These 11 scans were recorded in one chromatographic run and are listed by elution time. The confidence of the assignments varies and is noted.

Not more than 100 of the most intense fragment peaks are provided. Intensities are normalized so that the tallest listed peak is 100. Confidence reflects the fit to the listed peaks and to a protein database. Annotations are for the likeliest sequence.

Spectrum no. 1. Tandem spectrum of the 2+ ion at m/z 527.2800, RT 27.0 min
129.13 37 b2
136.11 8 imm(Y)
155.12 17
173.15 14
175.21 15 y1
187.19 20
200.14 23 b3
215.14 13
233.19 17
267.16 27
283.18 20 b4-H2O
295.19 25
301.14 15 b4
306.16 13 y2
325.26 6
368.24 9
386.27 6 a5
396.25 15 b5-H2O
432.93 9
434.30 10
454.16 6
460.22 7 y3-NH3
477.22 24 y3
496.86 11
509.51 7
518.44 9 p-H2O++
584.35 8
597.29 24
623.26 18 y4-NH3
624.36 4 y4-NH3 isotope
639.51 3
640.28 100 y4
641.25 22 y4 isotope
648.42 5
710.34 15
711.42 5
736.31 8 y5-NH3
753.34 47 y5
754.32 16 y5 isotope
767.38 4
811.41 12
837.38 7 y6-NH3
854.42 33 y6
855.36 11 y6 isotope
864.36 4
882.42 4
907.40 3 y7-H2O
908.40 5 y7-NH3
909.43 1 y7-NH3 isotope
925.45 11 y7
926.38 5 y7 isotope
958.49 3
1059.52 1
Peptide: GAATLYK[Carbamyl]MR - fairly confident
Precursor error: +1.7 ppm

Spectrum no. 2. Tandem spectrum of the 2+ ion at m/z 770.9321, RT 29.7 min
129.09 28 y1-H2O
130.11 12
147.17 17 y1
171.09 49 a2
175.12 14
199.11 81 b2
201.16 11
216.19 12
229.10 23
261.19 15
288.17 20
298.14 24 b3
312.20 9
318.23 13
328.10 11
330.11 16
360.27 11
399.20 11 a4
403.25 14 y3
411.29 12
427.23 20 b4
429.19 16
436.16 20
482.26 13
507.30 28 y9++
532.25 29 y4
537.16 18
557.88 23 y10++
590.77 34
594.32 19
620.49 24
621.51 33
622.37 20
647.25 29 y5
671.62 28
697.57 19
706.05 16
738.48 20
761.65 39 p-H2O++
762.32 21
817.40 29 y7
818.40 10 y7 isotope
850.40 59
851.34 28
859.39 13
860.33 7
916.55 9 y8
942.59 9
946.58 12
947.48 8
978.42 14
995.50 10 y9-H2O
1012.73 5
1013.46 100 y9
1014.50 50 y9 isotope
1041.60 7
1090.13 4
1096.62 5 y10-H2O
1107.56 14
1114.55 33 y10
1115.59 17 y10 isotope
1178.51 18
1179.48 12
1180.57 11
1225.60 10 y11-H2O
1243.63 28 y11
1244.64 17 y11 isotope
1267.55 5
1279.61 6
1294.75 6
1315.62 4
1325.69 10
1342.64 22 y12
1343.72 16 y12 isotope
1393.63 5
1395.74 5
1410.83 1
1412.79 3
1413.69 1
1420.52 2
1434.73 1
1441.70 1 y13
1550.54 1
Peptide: VVVETPVGLN[Deamidated]EKQK - confident
Precursor error: -0.8 ppm

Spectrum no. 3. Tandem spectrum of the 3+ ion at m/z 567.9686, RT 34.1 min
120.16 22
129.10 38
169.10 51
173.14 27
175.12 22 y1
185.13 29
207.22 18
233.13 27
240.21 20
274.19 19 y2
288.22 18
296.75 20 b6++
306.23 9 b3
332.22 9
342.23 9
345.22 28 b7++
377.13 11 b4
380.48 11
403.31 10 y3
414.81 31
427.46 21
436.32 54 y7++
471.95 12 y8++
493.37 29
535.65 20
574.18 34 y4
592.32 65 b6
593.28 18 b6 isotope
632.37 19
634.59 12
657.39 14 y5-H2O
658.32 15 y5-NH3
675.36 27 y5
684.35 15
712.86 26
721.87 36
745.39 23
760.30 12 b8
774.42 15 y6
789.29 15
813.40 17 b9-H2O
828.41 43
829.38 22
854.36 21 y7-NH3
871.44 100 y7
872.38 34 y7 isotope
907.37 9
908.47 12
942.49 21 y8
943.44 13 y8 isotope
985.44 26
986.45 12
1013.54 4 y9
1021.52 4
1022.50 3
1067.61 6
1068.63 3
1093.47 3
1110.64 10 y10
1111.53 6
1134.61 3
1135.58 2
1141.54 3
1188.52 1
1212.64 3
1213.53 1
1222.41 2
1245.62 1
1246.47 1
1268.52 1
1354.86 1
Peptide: FSAASQPAAPVTK[Carbamyl]EVR - fairly confident
Precursor error: -0.4 ppm

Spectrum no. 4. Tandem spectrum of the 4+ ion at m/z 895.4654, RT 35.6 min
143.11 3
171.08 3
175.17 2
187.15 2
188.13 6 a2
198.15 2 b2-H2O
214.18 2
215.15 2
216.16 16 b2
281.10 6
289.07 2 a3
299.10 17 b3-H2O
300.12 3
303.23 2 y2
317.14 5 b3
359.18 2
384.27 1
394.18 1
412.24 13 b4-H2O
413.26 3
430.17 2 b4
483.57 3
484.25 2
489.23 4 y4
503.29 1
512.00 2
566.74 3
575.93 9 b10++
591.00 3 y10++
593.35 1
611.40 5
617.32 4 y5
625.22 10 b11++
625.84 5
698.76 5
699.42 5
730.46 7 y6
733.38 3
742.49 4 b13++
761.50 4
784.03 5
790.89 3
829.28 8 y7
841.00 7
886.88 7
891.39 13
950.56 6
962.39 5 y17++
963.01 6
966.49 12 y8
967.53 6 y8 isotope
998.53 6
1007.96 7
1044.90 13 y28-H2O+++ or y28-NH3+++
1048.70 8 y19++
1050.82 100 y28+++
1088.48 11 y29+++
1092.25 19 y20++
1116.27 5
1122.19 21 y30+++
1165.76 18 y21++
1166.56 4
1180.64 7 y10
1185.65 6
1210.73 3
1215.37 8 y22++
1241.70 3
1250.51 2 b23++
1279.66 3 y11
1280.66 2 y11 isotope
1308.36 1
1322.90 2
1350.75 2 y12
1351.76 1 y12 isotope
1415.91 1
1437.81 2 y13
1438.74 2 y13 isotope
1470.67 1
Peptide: NTTIPTK[Trimethyl]HSQVFSTAEDNQSAVTIHVLQGERK - fairly confident
Precursor error: -4.6 ppm

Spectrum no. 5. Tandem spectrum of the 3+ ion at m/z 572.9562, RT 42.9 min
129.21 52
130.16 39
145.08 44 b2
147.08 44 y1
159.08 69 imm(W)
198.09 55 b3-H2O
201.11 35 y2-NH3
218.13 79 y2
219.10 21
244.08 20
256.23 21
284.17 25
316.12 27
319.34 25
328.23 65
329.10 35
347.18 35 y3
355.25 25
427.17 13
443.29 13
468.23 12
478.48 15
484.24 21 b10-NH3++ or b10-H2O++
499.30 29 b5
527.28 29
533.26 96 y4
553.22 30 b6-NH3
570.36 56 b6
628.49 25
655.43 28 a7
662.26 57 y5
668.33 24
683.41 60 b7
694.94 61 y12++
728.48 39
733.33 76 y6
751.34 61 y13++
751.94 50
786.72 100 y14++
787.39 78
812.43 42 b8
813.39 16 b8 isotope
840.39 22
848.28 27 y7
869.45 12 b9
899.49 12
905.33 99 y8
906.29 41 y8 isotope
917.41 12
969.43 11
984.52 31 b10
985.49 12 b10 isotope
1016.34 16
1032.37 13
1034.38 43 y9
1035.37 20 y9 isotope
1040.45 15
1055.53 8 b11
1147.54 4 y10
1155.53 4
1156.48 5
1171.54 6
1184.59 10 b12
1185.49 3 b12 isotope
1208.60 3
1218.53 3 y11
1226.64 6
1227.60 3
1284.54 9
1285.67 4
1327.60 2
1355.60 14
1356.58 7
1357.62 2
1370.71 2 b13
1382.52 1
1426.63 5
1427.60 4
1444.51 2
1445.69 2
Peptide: GSALK[Acetyl]ALEGDAEWEAK - tentative

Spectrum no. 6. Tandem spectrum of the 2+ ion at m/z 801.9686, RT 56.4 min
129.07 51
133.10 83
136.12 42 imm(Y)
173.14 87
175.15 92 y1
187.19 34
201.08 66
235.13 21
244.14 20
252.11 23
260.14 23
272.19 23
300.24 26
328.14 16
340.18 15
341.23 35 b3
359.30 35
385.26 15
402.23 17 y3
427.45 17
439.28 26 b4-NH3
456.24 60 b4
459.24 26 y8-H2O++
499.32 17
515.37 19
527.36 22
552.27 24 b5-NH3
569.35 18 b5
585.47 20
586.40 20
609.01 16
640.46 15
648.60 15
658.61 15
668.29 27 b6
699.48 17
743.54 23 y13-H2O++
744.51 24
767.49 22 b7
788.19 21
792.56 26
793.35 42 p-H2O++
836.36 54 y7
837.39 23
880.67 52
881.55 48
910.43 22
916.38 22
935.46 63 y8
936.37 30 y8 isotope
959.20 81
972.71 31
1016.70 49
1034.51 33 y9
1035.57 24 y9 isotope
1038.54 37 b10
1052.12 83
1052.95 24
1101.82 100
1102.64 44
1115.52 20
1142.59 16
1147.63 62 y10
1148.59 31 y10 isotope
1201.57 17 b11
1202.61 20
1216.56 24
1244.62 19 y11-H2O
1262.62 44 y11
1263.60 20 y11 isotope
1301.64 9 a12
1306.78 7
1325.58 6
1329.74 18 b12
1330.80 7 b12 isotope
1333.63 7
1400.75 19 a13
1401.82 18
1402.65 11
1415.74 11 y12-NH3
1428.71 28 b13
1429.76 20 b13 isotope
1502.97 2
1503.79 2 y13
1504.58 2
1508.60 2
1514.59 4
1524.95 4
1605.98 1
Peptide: VAK[Acetyl]DLVVSLAYQVR - tentative; else [Acetyl]-VAKDLVVSLAYQVR - doubtful

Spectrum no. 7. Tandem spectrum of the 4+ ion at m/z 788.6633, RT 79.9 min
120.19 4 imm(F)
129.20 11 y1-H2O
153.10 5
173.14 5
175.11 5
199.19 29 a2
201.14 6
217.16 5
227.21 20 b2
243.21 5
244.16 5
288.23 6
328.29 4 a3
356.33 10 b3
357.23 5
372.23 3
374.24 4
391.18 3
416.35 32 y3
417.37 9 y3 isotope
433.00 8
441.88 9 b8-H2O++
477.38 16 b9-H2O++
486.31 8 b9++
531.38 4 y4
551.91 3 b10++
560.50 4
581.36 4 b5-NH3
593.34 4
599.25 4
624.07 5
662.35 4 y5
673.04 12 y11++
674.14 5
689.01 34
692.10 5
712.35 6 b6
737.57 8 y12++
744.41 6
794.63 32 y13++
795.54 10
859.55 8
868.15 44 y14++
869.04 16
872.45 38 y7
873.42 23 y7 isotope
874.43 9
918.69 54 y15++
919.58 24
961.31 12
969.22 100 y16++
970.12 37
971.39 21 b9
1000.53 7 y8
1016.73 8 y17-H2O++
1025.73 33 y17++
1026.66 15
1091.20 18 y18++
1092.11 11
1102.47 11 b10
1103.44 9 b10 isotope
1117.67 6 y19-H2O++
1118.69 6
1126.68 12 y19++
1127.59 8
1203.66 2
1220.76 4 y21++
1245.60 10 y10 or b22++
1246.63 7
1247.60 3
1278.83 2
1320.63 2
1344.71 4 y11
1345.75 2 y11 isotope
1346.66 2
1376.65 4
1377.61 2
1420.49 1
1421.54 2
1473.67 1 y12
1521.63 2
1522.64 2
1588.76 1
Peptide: LLEAK[Carbamyl]NSTAMLTTFNEVNMKPIMDLRK - leaning

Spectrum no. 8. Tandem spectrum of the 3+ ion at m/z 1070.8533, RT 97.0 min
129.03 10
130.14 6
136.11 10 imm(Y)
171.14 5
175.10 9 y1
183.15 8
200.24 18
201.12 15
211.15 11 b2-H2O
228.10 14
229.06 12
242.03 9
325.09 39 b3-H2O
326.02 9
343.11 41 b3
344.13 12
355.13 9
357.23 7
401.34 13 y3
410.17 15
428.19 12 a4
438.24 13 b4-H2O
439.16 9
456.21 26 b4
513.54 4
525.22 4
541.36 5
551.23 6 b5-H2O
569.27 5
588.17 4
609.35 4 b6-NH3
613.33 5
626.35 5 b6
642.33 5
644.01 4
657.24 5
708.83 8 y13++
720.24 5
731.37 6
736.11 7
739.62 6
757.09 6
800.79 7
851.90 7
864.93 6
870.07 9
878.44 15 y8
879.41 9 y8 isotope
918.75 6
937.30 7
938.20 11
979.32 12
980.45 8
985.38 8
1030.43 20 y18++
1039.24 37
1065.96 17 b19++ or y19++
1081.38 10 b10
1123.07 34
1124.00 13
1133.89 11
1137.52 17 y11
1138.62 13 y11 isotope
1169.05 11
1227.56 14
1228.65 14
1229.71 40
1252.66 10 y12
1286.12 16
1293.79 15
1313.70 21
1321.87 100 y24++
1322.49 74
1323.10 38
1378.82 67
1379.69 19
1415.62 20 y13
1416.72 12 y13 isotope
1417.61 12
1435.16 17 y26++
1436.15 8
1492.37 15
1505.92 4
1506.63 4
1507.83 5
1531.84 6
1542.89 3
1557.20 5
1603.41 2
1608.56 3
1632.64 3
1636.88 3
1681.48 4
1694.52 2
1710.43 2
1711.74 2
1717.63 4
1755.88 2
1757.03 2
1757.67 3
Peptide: EVNLLGQNVNAWRGEN[Deamidated]YDGTTGSFADLLR - leaning

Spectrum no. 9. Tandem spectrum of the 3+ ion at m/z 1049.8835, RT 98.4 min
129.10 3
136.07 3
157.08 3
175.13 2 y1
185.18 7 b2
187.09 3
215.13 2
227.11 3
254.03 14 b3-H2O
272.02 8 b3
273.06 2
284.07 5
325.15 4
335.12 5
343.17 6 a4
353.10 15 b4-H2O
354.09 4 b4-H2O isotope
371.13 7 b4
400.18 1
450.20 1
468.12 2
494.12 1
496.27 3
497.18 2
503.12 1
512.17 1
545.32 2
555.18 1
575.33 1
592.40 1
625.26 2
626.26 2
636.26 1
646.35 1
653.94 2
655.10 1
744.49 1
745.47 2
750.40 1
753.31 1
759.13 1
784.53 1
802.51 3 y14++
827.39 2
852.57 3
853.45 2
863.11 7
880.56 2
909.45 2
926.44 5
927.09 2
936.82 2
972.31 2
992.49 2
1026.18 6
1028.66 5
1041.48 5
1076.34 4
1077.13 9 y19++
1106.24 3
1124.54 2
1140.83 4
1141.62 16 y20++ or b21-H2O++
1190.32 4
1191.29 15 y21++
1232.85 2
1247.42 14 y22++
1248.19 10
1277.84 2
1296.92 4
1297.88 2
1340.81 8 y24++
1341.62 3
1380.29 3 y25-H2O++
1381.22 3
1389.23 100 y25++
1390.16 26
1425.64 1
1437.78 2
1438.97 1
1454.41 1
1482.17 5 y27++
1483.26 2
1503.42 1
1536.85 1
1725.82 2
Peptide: SPSVPSVLVETSFITN[Deamidated]PEEERLLGTAAFR - fairly confident
Precursor error: +4.8 ppm

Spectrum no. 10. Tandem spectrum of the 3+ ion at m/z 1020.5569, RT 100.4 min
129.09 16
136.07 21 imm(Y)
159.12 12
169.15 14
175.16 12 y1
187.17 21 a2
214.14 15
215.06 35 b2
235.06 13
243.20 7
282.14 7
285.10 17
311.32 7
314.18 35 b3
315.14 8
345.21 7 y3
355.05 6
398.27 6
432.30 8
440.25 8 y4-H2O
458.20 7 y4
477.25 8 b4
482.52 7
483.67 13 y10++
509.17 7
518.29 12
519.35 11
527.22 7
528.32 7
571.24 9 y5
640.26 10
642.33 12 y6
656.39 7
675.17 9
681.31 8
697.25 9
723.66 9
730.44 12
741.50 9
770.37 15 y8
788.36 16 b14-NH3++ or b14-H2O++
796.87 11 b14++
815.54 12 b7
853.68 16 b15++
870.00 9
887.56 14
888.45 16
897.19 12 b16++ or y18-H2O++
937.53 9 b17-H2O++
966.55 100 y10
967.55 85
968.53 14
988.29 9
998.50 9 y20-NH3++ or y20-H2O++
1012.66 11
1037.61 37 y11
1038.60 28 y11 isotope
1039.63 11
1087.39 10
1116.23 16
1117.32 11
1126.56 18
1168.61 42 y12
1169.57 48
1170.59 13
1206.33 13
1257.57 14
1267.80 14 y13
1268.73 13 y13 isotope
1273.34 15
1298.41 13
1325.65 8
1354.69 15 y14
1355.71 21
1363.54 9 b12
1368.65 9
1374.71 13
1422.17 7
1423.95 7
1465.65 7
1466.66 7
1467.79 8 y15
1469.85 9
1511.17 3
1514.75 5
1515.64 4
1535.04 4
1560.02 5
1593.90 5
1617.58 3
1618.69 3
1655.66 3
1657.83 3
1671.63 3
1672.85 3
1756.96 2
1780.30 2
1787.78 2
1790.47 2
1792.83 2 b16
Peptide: TLVYPAK[Trimethyl]MTDSNTQLSVMAPVGAALLGLR - fairly confident
Precursor error: -2.3 ppm

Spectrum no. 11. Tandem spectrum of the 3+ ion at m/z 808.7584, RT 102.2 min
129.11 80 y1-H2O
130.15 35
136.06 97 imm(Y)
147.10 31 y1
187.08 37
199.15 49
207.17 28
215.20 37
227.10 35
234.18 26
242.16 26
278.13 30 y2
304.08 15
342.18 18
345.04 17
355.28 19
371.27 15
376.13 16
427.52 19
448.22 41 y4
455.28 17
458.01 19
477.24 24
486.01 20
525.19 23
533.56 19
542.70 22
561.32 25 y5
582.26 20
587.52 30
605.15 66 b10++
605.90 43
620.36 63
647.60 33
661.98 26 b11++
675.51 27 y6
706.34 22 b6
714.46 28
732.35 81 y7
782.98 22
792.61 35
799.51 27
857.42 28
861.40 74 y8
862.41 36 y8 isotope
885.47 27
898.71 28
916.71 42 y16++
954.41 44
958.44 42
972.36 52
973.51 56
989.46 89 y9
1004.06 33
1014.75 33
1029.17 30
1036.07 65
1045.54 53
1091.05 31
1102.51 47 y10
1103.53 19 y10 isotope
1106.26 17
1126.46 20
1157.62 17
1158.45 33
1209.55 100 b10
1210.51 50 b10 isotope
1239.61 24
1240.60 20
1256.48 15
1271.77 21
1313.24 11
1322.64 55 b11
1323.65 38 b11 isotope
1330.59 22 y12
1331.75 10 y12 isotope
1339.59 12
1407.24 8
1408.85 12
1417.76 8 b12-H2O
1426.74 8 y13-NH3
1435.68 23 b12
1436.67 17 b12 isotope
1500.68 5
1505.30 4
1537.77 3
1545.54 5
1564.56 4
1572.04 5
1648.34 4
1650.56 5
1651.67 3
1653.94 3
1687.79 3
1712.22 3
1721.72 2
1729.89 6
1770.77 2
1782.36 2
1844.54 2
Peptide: YTN[Deamidated]RGLQFLDLIQEGNIGLMK - fairly confident
Precursor error: +0.6 ppm

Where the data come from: The sample was digested using trypsin. The instrument in this experiment was Orbitrap Fusion; ions were fragmented by HCD. Fragment m/z values are accurate only to about 0.5.